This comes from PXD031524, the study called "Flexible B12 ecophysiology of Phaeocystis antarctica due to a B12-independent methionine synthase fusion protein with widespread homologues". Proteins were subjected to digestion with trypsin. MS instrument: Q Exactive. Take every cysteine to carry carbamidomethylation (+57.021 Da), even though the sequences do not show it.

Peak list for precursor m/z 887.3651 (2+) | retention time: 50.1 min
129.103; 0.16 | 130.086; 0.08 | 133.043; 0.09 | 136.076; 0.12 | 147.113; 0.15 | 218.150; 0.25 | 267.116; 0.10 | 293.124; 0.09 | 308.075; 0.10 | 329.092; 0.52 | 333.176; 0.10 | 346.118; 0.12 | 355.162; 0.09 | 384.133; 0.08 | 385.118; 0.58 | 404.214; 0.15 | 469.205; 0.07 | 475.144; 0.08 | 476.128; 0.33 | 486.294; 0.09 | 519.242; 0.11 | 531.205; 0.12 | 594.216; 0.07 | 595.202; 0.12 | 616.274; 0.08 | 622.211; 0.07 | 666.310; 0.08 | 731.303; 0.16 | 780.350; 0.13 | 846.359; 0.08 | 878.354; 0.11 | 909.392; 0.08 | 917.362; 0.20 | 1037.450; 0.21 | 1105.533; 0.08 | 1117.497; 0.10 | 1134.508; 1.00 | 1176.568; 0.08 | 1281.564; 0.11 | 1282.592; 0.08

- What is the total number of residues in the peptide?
  16 residues long.

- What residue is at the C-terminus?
  K = lysine.

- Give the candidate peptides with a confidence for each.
  QGCM[+15.9949]FPGAENFDADAK
Confidence: 0.99
Competing matches: nothing close

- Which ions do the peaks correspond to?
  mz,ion
147.113,y1
218.150,y2
333.176,y3
404.214,y4
519.242,y5
666.310,y6
780.350,y7
909.392,y8
1037.450,y10
1134.508,y11
1281.564,y12
346.118,b3
129.103,y1-H2O
130.086,y1-NH3
329.092,b3-NH3
475.144,b4-H2O
476.128,b4-NH3
622.211,b5-H2O
878.354,parent-H2O^2
308.075,int. CM[+15.9949]
355.162,int. PGAE
469.205,int. PGAEN
616.274,int. PGAENF
133.043,immonium C(cam)

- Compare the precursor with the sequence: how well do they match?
  Error +1.3 ppm vs. calculated m/z 887.3640.

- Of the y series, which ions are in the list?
  y1, y2, y3, y4, y5, y6, y7, y8, y10, y11 and y12.

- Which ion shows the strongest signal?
  The signal at m/z 1134.508 is annotated y11: the last 11 residues (PGAENFDADAK), charge 1+.